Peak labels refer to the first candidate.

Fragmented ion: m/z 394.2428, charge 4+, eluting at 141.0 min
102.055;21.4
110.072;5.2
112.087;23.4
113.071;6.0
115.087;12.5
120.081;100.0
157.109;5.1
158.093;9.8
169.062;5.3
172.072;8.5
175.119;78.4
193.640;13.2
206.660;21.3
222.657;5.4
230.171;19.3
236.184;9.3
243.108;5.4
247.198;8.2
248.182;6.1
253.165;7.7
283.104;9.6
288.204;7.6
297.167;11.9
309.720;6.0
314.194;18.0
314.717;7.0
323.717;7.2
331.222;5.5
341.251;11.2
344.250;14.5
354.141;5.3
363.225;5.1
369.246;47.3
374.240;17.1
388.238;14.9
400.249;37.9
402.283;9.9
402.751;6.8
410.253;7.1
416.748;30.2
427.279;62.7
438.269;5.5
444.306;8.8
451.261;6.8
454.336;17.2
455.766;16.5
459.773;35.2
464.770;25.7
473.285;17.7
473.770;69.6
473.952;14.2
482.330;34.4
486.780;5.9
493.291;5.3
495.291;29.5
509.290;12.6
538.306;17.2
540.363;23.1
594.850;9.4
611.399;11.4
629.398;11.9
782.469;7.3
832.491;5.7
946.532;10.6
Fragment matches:
175.119: y1+ +R
331.222: y2+ +R
444.306: y3+ +L
222.657: y3++
314.717: y5++ +AL
400.249: y7++ +GN
464.770: y8++ +E
538.306: y9++ +F
594.850: y10++ +L
193.640: b1++ +(tmt)-R
323.717: b3++ +LF
388.238: b4++ +E
832.491: b5+ +G
416.748: b5++
946.532: b6+ +N
473.770: b6++
509.290: b7++ +A
157.109: y1-H2O+
158.093: y1-NH3+
314.194: y2-NH3+
427.279: y3-NH3+
540.363: y4-NH3+
611.399: y5-NH3+
363.225: y6-NH3++
782.469: y7-NH3+
455.766: y8-H2O++
482.330: b2-NH3+
629.398: b3-NH3+
172.072: int. GN
243.108: int. GNA
102.055: E immonium
112.087: R-NH3 immonium
120.081: F immonium
230.171: whole tag
Leading candidate: (tmt)-RLFEGNALLRR
How sure: 0.99
Modifications: a TMT 6/10/11-plex tag on the N-terminus; Molecular formula: C67[13C]4H121N22[15N]O17; Precursor error: +0.4 ppm; Bonds covered: 10 of 10; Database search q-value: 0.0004; Taxon: Mus musculus; Observed mass: 1572.942 Da

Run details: Species: Mus musculus. Sample details: strain: C3H/10T1/2; material: cell lysate; extract: 4xS1m aptamer RNA pulldown, RNase A eluate. Enzymatic digestion was performed using trypsin. The instrument in this experiment was LTQ Orbitrap Elite; ions were fragmented by HCD.